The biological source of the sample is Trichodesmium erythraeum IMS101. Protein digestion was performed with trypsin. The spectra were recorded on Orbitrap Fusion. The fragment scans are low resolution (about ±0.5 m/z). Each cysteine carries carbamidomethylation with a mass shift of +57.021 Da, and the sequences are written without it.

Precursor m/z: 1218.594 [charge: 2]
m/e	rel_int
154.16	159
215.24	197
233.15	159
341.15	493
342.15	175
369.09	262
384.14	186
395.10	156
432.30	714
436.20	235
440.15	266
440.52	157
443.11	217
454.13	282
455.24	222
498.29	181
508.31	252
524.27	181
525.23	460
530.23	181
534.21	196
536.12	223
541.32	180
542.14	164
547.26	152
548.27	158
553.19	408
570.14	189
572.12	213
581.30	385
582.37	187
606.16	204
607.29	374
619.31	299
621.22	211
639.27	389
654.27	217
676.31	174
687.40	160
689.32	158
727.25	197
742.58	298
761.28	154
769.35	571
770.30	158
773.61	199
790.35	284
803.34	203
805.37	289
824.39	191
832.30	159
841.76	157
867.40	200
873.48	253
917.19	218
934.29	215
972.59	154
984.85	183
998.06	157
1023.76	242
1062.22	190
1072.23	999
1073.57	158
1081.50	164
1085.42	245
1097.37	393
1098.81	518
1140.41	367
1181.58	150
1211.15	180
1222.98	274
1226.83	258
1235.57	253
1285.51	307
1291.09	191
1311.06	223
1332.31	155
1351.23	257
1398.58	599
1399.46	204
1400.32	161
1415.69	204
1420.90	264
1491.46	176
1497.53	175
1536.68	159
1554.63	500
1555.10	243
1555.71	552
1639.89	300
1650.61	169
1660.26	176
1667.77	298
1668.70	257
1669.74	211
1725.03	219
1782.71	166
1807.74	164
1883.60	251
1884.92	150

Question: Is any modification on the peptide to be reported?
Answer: No modification to report.

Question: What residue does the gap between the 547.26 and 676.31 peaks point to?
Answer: gap=129.05; residue=glutamate (E); residue mass=129.04

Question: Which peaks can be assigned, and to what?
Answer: y4 432.30, y5 +D 547.26, y6 +E 676.31, y7 +E 805.37, y8 +E 934.29, y9 +Y 1097.37, y11 +TS 1285.51, y12 +L 1398.58, y13 +V 1497.53, y14 +G 1554.63, y15 +I 1667.77, y16 +D 1782.71, y17 +T 1883.60, b4 454.13, b5 +V 553.19, b6 +T 654.27, b7 +D 769.35, y5-NH3 530.23, y14-H2O 1536.68, b4-H2O 436.20, b5-NH3 536.12, b12-NH3 1235.57, a5 525.23, b7 isotope 770.30, y12 isotope 1399.46, y15 isotope 1668.70

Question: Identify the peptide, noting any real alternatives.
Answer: LPENVTDIGVLTSYEEEDSIGR
Probability: 99%
Other contenders: none found

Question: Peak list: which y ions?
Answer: y4, y5, y6, y7, y8, y9, y11, y12, y13, y14, y15, y16 and y17.

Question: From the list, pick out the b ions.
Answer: b4, b5, b6 and b7.

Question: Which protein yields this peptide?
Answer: Peptidase-like (Tery_1891, Q114C7), residues 925 to 946.

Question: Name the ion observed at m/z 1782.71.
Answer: The peak at m/z 1782.71 is the ion y16, which here means the last 16 residues (DIGVLTSYEEEDSIGR), charge 1+.